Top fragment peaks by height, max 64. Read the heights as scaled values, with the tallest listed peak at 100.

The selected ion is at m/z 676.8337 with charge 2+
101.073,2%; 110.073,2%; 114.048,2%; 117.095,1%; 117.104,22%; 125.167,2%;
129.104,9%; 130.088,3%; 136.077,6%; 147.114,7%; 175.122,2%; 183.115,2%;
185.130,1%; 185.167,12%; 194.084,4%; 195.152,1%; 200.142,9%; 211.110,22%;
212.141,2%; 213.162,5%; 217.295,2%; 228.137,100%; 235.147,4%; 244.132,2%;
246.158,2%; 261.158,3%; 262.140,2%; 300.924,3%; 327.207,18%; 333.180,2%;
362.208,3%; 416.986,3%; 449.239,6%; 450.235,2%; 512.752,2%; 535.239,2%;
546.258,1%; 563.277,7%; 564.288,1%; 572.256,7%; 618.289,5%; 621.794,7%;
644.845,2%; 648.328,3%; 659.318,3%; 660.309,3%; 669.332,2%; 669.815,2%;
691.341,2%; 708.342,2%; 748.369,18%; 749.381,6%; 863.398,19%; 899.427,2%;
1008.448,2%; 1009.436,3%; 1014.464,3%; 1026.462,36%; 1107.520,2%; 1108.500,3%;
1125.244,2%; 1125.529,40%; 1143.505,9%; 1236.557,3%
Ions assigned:
- imm. Q, 101.073
- y1-18, 129.104
- y1-17, 130.088
- imm. Y, 136.077
- y1, 147.114
- a2, 200.142
- b2-17, 211.110
- b2, 228.137
- y2-17, 244.132
- y2, 261.158
- b3, 327.207
- y3, 362.208
- y4, 449.239
- y5-17, 546.258
- y5, 563.277
- y11-18^2, 618.289
- y6, 691.341
- y7, 748.369
- y8, 863.398
- y9-18, 1008.448
- y9-17, 1009.436
- y9, 1026.462
- y10-18, 1107.520
- y10-17, 1108.500
- y10, 1125.529
- y11-17, 1236.557
Best hit: VQVYDGQNSTNK
How sure: 99%
PTMs: none; Formula: C56H89N17O22; Monoisotopic mass: 1351.6368 Da; Precursor error: +11.8 ppm; Intensity explained: 71%; Cleavages seen: 10 of 11; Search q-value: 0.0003; Precursor neutral mass: 1351.653 Da; Order taken from the database: V1-Q2

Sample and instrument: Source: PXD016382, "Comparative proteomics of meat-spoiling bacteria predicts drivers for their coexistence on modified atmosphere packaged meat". Conditions of this sample: material: bacterial cells; medium: meat simulation medium; time: exponential growth phase. The digestion used trypsin. Instrument: Q Exactive HF-X (fragmentation by HCD).